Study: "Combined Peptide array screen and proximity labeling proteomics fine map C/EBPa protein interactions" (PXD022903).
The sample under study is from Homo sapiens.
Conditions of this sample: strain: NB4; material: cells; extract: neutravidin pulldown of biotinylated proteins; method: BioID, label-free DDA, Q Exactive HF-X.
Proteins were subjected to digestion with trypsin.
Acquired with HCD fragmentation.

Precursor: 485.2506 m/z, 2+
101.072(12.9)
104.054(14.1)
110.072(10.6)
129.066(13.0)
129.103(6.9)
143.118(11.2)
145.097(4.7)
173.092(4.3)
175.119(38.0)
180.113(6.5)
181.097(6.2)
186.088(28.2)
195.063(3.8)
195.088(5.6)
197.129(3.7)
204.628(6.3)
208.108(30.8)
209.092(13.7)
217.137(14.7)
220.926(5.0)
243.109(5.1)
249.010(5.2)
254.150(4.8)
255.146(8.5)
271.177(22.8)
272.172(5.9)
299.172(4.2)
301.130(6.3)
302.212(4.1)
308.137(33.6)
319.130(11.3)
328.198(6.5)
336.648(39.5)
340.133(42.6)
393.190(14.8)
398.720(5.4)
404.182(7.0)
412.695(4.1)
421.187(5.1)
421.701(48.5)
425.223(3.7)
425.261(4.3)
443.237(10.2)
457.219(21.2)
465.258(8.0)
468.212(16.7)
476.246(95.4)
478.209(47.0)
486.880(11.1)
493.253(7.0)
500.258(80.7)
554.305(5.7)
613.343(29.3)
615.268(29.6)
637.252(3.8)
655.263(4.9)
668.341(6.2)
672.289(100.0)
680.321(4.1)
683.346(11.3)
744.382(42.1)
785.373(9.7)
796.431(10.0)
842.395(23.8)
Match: QPMLGGNPR (confidence 0.99)
Modified residues: none
Elemental formula: C40H68N14O12S
Precursor mass error: +0.5 ppm
Intensity explained: 39%
Species: Homo sapiens
Precursor neutral mass: 968.487 Da
Order not shown by the fragments: Q1-P2, G6-N7
What each peak is: 175.119 [y1], 272.172 [y2], 443.237 [y4], 500.258 [y5], 613.343 [y6], 744.382 [y7], 255.146 [y2-NH3], 425.223 [y4-H2O], 208.108 [b2-H2O], 209.092 [b2-NH3], 340.133 [b3-NH3], 680.321 [b7-H2O], 101.072 [a1], 476.246 [precursor-H2O++], 104.054 [immonium M]